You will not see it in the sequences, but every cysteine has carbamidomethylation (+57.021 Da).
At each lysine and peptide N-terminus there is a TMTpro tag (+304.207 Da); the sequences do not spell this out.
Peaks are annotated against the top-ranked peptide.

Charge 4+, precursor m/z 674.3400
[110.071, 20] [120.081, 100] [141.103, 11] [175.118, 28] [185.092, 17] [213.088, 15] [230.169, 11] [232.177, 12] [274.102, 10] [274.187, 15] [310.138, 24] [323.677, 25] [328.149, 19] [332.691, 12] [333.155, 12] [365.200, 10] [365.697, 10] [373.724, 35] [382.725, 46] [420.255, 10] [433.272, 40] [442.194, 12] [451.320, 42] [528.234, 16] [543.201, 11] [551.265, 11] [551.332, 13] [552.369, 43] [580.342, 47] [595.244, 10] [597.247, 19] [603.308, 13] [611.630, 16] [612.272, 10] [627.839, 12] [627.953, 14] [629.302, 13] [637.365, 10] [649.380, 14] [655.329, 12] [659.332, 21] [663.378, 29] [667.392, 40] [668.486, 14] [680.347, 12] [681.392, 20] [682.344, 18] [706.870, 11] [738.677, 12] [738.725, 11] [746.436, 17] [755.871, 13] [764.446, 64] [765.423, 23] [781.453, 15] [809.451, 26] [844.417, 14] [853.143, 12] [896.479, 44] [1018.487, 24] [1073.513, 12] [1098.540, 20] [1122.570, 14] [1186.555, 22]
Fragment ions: y1 +K at 451.320, y2 +T at 552.369, y3 +D at 667.392, y4 +P at 764.446, y4++ at 382.725, b1 +Q at 433.272, b2 +F at 580.342, b3 +T at 681.392, b4 +Q at 809.451, b5 +S at 896.479, b7 +PE at 1122.570, y3-H2O at 649.380, y4-H2O at 746.436, y4-H2O++ at 373.724, b3-H2O at 663.378, a4 at 781.453, SP internal at 185.092, PD internal at 213.088, SAD internal at 274.102, PET-H2O internal at 310.138, PET internal at 328.149, QSPE internal at 442.194, imm F at 120.081
First choice: QFTQSPETEASADSFPDTK, probability 0.99
PTMs: only the fixed ones
Molecular formula: C105[13C]14H182N24[15N]4O42
Intensity explained: 55%
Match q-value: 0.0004
Source protein: Synemin (SYNM, O15061)
Precursor neutral mass: 2693.331 Da
Residues whose order the peaks leave open: P6-E7, T8-F15

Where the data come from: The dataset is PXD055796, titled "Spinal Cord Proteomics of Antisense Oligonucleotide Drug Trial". The origin of the sample is Homo sapiens. Sample conditions: run type: fraction series; material: spinal cord tissue; extract: high-pH reversed-phase peptide fraction; fraction: 55. Proteins were proteolysed with trypsin. The measurements used Orbitrap Astral as the mass spectrometer and HCD for fragmentation.